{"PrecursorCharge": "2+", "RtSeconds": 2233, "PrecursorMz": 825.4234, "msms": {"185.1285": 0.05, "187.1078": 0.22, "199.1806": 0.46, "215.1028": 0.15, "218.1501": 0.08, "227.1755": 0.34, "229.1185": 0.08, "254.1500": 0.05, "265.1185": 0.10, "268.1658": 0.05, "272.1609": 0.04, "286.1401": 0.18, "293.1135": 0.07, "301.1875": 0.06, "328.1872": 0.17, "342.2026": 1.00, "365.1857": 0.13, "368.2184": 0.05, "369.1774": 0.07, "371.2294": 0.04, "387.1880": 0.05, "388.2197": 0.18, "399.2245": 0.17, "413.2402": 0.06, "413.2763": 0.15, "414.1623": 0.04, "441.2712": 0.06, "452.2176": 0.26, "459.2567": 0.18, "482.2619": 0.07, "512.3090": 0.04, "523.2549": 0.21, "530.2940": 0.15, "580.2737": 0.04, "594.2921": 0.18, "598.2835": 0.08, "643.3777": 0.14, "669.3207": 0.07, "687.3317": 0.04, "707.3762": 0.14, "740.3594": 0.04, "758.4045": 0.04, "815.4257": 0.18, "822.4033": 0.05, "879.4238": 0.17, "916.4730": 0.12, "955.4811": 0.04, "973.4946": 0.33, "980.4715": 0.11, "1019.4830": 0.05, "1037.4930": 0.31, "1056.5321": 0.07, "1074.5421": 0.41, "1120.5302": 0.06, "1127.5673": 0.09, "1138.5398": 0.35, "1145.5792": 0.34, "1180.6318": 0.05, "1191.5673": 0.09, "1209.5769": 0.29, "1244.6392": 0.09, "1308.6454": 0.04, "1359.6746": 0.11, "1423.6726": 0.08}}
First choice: ILDVATGTGDLAASM[+15.9949]AK [0.99]
Mods: oxidation on M15; Molecular formula: C69H120N18O26S; Calculated mass: 1648.8342 Da; Explained intensity: 88%; Backbone bonds with an ion: 14 of 16; From protein: Demethylmenaquinone methyltransferase (menG, Q8KF69); Residues: 67-83; Protein's organism: Chlorobaculum tepidum; Observed mass: 1648.832 Da; Residues the ladder does not order: A16-K17
Matched peaks:
185.1285 → int LA
187.1078 → int DV-CO
199.1806 → a2
215.1028 → int DV
218.1501 → y2
227.1755 → b2
229.1185 → int LD
254.1500 → int VAT-H2O
272.1609 → int VAT
286.1401 → int DVA
301.1875 → y3-CH4SO
328.1872 → int LDV
342.2026 → b3
365.1857 → y3
387.1880 → int DVAT
388.2197 → y4-CH4SO
399.2245 → int LDVA
413.2763 → a4
441.2712 → b4
452.2176 → y4
459.2567 → y5-CH4SO
512.3090 → b5
523.2549 → y5
530.2940 → y6-CH4SO
594.2921 → y6
643.3777 → y7-CH4SO
707.3762 → y7
758.4045 → y8-CH4SO
815.4257 → y9-CH4SO
822.4033 → y8
879.4238 → y9
916.4730 → y10-CH4SO
973.4946 → y11-CH4SO
980.4715 → y10
1019.4830 → y11-H2O
1037.4930 → y11
1074.5421 → y12-CH4SO
1120.5302 → y12-H2O
1138.5398 → y12
1145.5792 → y13-CH4SO
1180.6318 → b13-H2O
1191.5673 → y13-H2O
1209.5769 → y13
1308.6454 → y14
1359.6746 → y15-CH4SO
1423.6726 → y15

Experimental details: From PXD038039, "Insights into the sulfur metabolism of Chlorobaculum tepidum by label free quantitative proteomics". Sample source (organism): Chlorobaculum tepidum TLS. The proteins underwent trypsin digestion. Fragmentation method: HCD.